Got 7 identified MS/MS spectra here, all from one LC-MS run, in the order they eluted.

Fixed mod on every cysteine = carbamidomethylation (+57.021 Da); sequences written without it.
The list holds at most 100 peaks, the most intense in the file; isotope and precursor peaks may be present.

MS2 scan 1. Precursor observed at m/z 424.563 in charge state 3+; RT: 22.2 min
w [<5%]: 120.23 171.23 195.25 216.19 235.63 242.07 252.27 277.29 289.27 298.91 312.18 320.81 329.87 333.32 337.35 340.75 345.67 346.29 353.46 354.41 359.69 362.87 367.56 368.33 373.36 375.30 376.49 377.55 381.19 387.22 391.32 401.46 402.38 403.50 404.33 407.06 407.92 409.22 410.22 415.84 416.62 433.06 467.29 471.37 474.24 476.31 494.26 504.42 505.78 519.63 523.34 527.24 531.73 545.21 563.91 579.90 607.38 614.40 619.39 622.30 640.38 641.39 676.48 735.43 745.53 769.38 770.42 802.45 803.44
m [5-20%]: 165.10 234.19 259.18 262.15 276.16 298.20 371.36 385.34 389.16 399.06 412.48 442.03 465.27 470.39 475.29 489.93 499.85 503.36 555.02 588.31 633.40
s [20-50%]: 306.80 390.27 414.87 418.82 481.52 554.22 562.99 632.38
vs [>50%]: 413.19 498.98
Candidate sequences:
1) FQGHGIELGVSK, 0.99
Backbone bonds with an ion: 7 of 11
Marked peaks:
y2 234.19
b2-NH3 259.18
b2 276.16
b7 2+ 385.34
y4 390.27
y4 13C 391.32
precursor-H2O 3+ 418.82
b9 2+ or y9 2+ 470.39
y10 2+ 498.98
y5 503.36
y5 13C 504.42
y11 2+ 562.99
y6 632.38
y6 13C 633.40
b6 640.38
b7 769.38
b7 13C 770.42
y8 802.45
y8 13C 803.44

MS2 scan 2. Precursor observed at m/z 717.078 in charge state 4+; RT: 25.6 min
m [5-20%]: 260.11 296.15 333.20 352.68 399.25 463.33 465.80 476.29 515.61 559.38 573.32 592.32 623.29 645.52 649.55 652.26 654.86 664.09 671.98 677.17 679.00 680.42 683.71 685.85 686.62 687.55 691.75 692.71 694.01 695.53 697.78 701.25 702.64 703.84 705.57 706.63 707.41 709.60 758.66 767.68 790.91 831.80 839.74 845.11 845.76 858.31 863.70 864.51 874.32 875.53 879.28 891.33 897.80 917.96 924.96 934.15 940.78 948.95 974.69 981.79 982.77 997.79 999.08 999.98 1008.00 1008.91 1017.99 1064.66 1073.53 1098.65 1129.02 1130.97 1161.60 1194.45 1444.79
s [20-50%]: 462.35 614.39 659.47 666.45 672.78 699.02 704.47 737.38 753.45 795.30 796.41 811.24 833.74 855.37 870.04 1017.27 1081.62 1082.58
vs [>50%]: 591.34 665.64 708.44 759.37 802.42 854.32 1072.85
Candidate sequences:
1) EEAGEKDIPFESEEKENAELEEGTR, 0.99
Backbone bonds with an ion: 13 of 24
Marked peaks:
y3 333.20
y4 462.35
y4 13C 463.33
y5-H2O 573.32
y5 591.34
y5 13C 592.32
b17 3+ 654.86
y17 3+ 665.64
y6 704.47
y6 13C 705.57
y13-H2O 2+ 758.66
b7 759.37
y13 2+ 767.68
y14 2+ 811.24
y23 3+ 870.04
y15 2+ 875.53
y16 2+ 948.95
b17 2+ 981.79
y17 2+ 997.79
b18-H2O 2+ 1008.00
b18 2+ 1017.27
b19 2+ 1081.62
b10-H2O 1098.65
b20-H2O 2+ 1129.02

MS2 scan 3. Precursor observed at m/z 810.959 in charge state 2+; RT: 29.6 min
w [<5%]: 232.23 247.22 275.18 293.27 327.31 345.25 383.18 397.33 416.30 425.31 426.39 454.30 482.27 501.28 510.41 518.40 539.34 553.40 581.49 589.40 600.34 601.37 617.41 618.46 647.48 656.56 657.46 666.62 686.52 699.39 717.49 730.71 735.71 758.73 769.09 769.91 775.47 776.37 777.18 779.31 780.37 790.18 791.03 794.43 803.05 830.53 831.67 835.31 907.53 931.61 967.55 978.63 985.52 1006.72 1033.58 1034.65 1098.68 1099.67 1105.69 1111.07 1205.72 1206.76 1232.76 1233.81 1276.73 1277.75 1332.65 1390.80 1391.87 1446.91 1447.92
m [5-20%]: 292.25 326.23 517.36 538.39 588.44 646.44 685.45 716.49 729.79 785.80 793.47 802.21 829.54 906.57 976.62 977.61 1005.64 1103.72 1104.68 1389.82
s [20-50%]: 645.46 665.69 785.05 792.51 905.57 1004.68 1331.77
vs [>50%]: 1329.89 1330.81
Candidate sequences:
1) YKPEVVLFGATAIGR, 0.99
Backbone bonds with an ion: 12 of 14
Protein's organism: Eubacterium limosum
Marked peaks:
b2 292.25
y3 345.25
y4 416.30
y5 517.36
y6 588.44
b5-NH3 600.34
b5-NH3 13C 601.37
b5 617.41
b5 13C 618.46
y7 645.46
y7 13C 646.44
y13 2+ 665.69
b6 716.49
b6 13C 717.49
y8 792.51
y8 13C 793.47
precursor-H2O 2+ 802.21
b7 829.54
b7 13C 830.53
y9 905.57
y9 13C 906.57
b8 976.62
b8 13C 977.61
y10 1004.68
y10 13C 1005.64
b9 1033.58
b9 13C 1034.65
y11 1103.72
b10 1104.68
b10 13C 1105.69
b11 1205.72
b11 13C 1206.76
y12 1232.76
y12 13C 1233.81
b12 1276.73
b12 13C 1277.75
y13 1329.89
y13 13C 1330.81
b13 1389.82
b13 13C 1390.80

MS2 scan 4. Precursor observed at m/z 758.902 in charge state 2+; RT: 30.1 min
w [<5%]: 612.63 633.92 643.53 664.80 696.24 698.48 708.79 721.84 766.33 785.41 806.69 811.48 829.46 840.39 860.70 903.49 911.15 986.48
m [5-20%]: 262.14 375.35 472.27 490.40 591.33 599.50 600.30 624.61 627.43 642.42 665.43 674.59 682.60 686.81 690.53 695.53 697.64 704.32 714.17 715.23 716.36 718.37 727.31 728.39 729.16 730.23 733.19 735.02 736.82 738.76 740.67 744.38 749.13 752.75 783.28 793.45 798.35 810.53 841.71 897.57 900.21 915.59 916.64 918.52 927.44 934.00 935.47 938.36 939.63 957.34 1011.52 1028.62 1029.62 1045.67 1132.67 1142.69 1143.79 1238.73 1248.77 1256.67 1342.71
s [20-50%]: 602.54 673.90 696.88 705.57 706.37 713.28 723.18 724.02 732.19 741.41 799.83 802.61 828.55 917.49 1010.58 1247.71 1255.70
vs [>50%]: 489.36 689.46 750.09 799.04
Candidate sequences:
1) GLVDSQDLSLNISR, 0.99
Backbone bonds with an ion: 12 of 13
Protein's organism: Eubacterium limosum
Marked peaks:
y2 262.14
y3 375.35
y4 489.36
y4 13C 490.40
b6 600.30
y5 602.54
y11 2+ 624.61
y12 2+ 673.90
y6 689.46
y6 13C 690.53
b7 715.23
b7 13C 716.36
precursor-H2O 2+ 750.09
y7 802.61
b8-H2O 810.53
b8 828.55
b8 13C 829.46
b9-H2O 897.57
b9 915.59
b9 13C 916.64
y8 917.49
y8 13C 918.52
b10-H2O 1010.58
b10 1028.62
b10 13C 1029.62
y9 1045.67
y10 1132.67
b11 1142.69
b11 13C 1143.79
b12-NH3 1238.73
y11 1247.71
y11 13C 1248.77
b12 1255.70
b12 13C 1256.67
b13 1342.71

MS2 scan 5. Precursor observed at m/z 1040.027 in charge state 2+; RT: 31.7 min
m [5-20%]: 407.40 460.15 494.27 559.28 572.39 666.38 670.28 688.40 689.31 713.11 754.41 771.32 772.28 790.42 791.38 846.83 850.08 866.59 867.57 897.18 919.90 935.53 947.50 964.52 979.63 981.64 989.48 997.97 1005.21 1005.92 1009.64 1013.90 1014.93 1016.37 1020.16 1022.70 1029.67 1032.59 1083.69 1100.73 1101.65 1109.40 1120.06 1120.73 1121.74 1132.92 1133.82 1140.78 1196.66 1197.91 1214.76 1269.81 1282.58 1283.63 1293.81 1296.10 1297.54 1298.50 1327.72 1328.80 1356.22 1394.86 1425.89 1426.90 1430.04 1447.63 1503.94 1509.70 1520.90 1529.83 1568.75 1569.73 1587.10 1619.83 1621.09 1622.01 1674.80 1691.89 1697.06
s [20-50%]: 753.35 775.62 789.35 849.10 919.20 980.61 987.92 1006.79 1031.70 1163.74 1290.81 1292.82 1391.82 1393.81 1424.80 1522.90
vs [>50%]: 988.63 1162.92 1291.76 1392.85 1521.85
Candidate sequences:
1) ADTGDVETPTIILSTASPYK, 0.99
Backbone bonds with an ion: 10 of 19
Marked peaks:
y3 407.40
b5 460.15
y4 494.27
b6 559.28
y6 666.38
b7-H2O 670.28
b7 688.40
b7 13C 689.31
y7 753.35
y7 13C 754.41
b8-H2O 771.32
b8 789.35
b8 13C 790.42
y8 866.59
y8 13C 867.57
y9 979.63
b11 1100.73
b12-NH3 1196.66
y12 1290.81
y13 1391.82
y14-NH3 1503.94
y14 1520.90
y15 1619.83

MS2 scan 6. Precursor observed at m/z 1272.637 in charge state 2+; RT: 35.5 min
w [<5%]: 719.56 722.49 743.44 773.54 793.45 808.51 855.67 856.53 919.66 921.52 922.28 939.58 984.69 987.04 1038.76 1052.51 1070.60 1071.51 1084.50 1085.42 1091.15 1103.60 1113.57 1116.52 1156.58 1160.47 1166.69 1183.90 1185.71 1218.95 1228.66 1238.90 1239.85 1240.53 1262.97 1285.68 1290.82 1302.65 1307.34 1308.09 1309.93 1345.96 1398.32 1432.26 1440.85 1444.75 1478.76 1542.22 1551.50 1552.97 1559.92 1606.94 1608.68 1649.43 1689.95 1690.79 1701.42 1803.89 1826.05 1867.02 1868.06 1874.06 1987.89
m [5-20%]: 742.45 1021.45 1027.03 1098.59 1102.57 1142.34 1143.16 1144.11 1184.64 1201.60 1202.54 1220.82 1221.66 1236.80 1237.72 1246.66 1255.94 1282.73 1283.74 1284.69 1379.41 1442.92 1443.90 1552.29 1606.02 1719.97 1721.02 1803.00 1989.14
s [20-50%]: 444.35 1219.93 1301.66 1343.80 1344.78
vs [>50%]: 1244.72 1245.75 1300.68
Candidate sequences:
1) YVTEGQFNYVVPYEIANIPEAK, 0.99
Backbone bonds with an ion: 12 of 21
Protein's organism: Eubacterium limosum
Marked peaks:
y4 444.35
y7 742.45
y7 13C 743.44
b7-NH3 808.51
y8 855.67
b8-H2O 921.52
b8 939.58
y9 984.69
b9-H2O 1084.50
y19 2+ 1091.15
b9 1102.57
b9 13C 1103.60
b10-NH3 1184.64
b10-NH3 13C 1185.71
b10 1201.60
b10 13C 1202.54
y11 1244.72
y11 13C 1245.75
b11-H2O 1282.73
b11-NH3 1283.74
b11-NH3 13C 1284.69
b11 1300.68
b11 13C 1301.66
y12 1343.80
y12 13C 1344.78
y13 1442.92
y13 13C 1443.90
y14 1606.02
y14 13C 1606.94
b14 1689.95
y15 1719.97
b15 1803.00
b15 13C 1803.89
y16 1867.02
b16 1874.06

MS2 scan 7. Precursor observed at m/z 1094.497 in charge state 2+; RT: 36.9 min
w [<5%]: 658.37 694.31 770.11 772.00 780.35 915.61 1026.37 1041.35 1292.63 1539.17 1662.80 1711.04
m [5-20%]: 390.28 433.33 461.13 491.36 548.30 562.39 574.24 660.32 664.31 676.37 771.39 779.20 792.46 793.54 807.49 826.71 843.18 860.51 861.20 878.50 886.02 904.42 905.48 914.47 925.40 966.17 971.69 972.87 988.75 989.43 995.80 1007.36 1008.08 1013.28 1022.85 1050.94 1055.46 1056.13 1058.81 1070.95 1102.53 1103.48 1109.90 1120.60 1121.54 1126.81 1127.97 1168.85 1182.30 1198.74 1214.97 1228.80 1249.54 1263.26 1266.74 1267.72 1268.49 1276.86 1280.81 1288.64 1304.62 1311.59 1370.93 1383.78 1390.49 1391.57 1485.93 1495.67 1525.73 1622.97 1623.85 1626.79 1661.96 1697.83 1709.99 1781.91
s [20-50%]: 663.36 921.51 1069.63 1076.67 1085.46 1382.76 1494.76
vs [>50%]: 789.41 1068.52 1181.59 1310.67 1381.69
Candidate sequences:
1) EEGYSQIAELFEETATNEK, 0.99
Backbone bonds with an ion: 13 of 18
Marked peaks:
y3 390.28
b4-H2O 461.13
y4 491.36
b5-H2O 548.30
y5 562.39
y6 663.36
y6 13C 664.31
b6-H2O 676.37
b6 694.31
b7-H2O 789.41
y7 792.46
y7 13C 793.54
b7 807.49
b8-H2O 860.51
b8 878.50
y8-NH3 904.42
y8 921.51
b9-H2O 989.43
b9 1007.36
y9 1068.52
y9 13C 1069.63
precursor-H2O 2+ 1085.46
b10-H2O 1102.53
b10-NH3 1103.48
b10 1120.60
b10 13C 1121.54
y10 1181.59
b11-H2O 1249.54
b11 1267.72
y11-H2O 1292.63
y11 1310.67
y11 13C 1311.59
y12 1381.69
y12 13C 1382.76
y13 1494.76
y13 13C 1495.67
b13 1525.73
y14 1622.97
y14 13C 1623.85
b14 1626.79
b15 1697.83
y15 1709.99
y15 13C 1711.04
b16-NH3 1781.91

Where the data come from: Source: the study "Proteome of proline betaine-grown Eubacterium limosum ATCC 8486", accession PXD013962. Source species: Eubacterium limosum. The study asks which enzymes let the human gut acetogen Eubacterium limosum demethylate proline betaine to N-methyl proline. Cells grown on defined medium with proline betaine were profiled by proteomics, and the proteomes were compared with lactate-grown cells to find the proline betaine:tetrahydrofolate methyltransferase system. Sample details: strain: ATCC 8486; material: cells; medium: defined medium with 50 mM proline betaine; treatment: growth substrate proline betaine. The digestion used trypsin. Tandem mass spectra were obtained on Orbitrap Fusion. Low-resolution MS/MS; allow 0.5 m/z on fragment masses.